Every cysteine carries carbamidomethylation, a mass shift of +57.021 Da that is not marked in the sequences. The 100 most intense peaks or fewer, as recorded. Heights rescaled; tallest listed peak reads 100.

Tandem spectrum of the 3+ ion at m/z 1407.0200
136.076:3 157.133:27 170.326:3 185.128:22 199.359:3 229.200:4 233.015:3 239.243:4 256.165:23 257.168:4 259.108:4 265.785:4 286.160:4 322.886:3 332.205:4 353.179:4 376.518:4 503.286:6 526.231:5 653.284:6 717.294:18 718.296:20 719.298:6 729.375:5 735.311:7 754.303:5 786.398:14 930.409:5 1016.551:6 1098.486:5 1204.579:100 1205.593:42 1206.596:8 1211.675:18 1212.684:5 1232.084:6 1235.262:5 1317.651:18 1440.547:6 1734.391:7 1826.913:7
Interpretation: EFGTNWPVYMTKPDGTYIVMTVQELLPSSFGPEDLQK with an M+1 precursor 60%
What each peak is: 136.076 = Y immonium, 259.108 = b2-H2O, 503.286 = y4, 717.294 = b6-H2O, 718.296 = b6-H2O M+1, 719.298 = b6-H2O M+2, 729.375 = y6, 735.311 = b6, 786.398 = y7, 1204.579 = y11, 1205.593 = y11 M+1, 1206.596 = y11 M+2, 1317.651 = y12, 1826.913 = y32-NH3++

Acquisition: Source organism: Homo sapiens. Peptides were produced with trypsin as the protease. Fragment ions were generated by HCD.